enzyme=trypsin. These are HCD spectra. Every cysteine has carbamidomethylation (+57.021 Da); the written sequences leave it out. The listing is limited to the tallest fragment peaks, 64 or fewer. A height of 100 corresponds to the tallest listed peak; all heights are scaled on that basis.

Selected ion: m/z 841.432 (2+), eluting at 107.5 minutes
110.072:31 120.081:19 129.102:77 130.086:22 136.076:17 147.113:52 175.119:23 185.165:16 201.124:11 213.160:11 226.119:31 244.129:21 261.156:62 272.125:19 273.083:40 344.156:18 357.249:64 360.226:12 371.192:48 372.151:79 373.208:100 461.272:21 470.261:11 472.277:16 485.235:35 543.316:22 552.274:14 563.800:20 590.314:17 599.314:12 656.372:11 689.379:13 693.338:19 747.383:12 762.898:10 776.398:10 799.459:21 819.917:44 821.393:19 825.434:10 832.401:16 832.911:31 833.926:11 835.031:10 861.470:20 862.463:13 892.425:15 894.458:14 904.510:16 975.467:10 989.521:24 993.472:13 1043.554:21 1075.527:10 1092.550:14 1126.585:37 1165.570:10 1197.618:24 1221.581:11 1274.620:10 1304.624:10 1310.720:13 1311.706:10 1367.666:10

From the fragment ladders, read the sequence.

Converting the precursor at m/z 841.432 (2+) to neutral mass gives 1680.849 Da.

With water plus a proton (19.018) as the starting point, the y ladder from the C-terminus reads:
y1 147.113: +128.095 = K
y2 261.156: +114.043 = N
y3 360.226: +99.070 = V
y4 461.272: +101.046 = T
y5 590.314: +129.042 = E
y6 689.379: +99.065 = V
y8 861.470: +172.091 = a gap that may be A + T (this step gives no order)
y9 989.521: +128.051 = Q
y10 1126.585: +137.064 = H
y11 1197.618: +71.033 = A
y12 1310.720: +113.102 = L/I
From: last y ion; to: whole peptide (MH+); difference: 371.14 = an unresolved gap

b series | from N-terminus | start H+ (1.007):
b ion 273.083: +272.076 = an unresolved gap
b ion 372.151: +99.068 = V
b ion 485.235: +113.084 = L/I
b ion 693.338: +208.103 = a gap that may be A + H (this step gives no order)
b ion 821.393: +128.055 = Q
b ion 892.425: +71.032 = A
b ion 993.472: +101.047 = T
b ion 1092.550: +99.078 = V
b ion 1221.581: +129.031 = E

Sequence with mass gaps: (272.076 Da)VLAHQATVETVNK. L stands for leucine or isoleucine, which have the same mass.

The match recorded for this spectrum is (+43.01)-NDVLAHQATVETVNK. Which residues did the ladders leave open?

272.076 Da is (+43.01)-ND, whose residues add up to 272.076.
Peptide mass: 1680.843 Da (calculated).

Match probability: 99%
Matched peaks: 147.113: y1, 261.156: y2, 360.226: y3, 461.272: y4, 590.314: y5, 689.379: y6, 861.470: y8, 989.521: y9, 1126.585: y10, 563.800: y10²⁺, 1197.618: y11, 599.314: y11²⁺, 1310.720: y12, 762.898: y14²⁺, 273.083: b2, 372.151: b3, 485.235: b4, 693.338: b6, 821.393: b7, 892.425: b8, 993.472: b9, 1092.550: b10, 1221.581: b11, 129.102: y1-H2O, 130.086: y1-NH3, 244.129: y2-NH3, 975.467: b9-H2O, 1075.527: b10-NH3, 1304.624: b12-H2O, 344.156: a3, 832.911: precursor-NH3²⁺, 185.165: internal VL-CO, 201.124: internal TV, 213.160: internal VL, 110.072: immonium H